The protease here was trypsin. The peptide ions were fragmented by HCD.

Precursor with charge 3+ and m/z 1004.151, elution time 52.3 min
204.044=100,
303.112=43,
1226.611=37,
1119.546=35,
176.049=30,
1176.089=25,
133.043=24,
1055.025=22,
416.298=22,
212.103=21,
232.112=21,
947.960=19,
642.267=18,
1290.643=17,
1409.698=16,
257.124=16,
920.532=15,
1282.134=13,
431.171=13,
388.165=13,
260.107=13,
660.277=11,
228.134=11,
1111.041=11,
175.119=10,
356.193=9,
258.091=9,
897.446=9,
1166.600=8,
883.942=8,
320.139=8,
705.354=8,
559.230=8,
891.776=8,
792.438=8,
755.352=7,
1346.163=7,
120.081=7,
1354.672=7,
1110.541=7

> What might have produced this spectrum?
[Carbamyl]-C[Carbamidomethyl]VQQTIETIEENIGWMDKNFDKIR
ID confidence: 99%
Other candidates: none

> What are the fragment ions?
| m/z | ion |
|---|---|
| 175.12 | y1 |
| 416.30 | y3 |
| 792.44 | y6 |
| 920.53 | y7 |
| 1166.60 | y9 |
| 1409.70 | y11 |
| 705.35 | y11^2 |
| 947.96 | y15^2 |
| 1055.03 | y17^2 |
| 1119.55 | y18^2 |
| 1176.09 | y19^2 |
| 1226.61 | y20^2 |
| 1290.64 | y21^2 |
| 1354.67 | y22^2 |
| 204.04 | b1 |
| 303.11 | b2 |
| 431.17 | b3 |
| 559.23 | b4 |
| 660.28 | b5 |
| 1110.54 | y18-18^2 |
| 1111.04 | y18-17^2 |
| 1282.13 | y21-17^2 |
| 1346.16 | y22-17^2 |
| 642.27 | b5-18 |
| 755.35 | b6-18 |
| 176.05 | a1 |
| 228.13 | VQ internal |
| 257.12 | QQ internal |
| 356.19 | VQQ internal |
| 120.08 | imm(F) |
| 133.04 | imm(C(cam)) |